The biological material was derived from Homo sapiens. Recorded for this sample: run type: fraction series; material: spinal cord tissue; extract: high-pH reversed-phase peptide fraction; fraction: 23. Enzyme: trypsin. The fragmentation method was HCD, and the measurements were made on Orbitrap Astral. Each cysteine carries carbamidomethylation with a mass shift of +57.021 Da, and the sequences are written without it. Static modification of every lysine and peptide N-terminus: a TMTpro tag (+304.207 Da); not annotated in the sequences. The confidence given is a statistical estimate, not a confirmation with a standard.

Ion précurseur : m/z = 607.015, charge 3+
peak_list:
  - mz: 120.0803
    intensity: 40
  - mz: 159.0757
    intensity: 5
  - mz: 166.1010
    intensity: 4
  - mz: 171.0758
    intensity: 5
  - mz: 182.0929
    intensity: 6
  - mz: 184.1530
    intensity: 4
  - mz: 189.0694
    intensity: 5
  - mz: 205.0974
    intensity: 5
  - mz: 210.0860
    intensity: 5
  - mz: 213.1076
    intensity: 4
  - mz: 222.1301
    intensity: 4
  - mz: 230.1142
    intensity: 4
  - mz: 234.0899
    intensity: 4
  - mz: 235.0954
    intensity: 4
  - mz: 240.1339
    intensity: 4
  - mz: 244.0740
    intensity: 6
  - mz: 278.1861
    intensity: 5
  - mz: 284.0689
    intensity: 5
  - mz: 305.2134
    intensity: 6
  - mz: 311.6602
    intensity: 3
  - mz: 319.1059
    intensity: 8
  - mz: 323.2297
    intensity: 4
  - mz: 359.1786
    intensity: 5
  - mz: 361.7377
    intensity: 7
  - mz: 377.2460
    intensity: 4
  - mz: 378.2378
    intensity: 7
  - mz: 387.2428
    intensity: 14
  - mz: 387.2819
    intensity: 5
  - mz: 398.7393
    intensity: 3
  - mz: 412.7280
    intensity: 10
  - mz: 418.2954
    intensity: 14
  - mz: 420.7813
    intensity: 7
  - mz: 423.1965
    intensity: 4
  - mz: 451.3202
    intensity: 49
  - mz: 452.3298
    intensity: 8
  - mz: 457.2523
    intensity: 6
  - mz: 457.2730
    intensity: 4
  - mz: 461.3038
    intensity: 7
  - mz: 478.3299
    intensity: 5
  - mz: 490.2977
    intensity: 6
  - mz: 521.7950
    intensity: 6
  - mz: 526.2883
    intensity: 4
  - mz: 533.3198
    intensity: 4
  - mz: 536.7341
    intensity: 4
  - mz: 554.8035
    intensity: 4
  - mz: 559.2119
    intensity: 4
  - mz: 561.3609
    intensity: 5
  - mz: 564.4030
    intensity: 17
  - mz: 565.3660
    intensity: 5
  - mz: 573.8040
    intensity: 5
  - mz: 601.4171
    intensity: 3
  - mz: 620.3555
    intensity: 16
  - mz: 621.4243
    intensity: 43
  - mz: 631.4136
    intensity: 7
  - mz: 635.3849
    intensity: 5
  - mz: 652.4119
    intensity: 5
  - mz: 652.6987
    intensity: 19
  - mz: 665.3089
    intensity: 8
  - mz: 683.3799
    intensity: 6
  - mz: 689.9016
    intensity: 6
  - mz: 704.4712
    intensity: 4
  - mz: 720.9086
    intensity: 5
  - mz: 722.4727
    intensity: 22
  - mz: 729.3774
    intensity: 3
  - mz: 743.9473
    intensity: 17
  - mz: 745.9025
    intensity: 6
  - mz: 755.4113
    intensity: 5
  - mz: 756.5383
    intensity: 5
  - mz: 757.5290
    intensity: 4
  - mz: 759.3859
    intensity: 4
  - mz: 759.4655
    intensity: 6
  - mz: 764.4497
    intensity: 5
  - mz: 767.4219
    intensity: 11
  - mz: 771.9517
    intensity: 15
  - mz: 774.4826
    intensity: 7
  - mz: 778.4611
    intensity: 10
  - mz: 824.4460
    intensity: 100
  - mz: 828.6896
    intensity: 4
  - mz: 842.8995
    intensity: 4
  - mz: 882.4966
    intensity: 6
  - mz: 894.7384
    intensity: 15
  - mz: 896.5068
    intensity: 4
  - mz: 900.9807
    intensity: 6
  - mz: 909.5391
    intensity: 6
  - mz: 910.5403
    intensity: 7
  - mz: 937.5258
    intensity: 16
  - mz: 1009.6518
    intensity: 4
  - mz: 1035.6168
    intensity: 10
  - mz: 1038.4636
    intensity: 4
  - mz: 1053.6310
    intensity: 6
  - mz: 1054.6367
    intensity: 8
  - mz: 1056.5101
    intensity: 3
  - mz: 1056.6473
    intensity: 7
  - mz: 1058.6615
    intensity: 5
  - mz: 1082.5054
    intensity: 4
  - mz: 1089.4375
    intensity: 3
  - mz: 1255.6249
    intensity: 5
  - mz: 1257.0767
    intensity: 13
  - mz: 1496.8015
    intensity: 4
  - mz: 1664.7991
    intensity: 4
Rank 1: LSDFGLCTGLK, 0.99
Modifications: only the fixed ones | Monoisotopic mass: 1818.0207 Da | Bond coverage: 9 of 10 | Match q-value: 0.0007 | Neutral mass: 1818.023 Da
Peak identities: 824.4460 [b5]; 451.3202 [y1]; 621.4243 [y3]; 120.0803 [Imm-F]; 722.4727 [y4]; 564.4030 [y2]; 937.5258 [b6]; 620.3555 [b3]; 418.2954 [b1]; 767.4219 [b4]; 319.1059 [int. CTG]; 361.7377 [y4 2+]; 910.5403 [a6 iso1]; 909.5391 [a6]; 305.2134 [cleaved tag]; 882.4966 [y5]; 159.0757 [int. TG]; 205.0974 [int. FG]; 1255.6249 [b9]; 704.4712 [y4-H2O]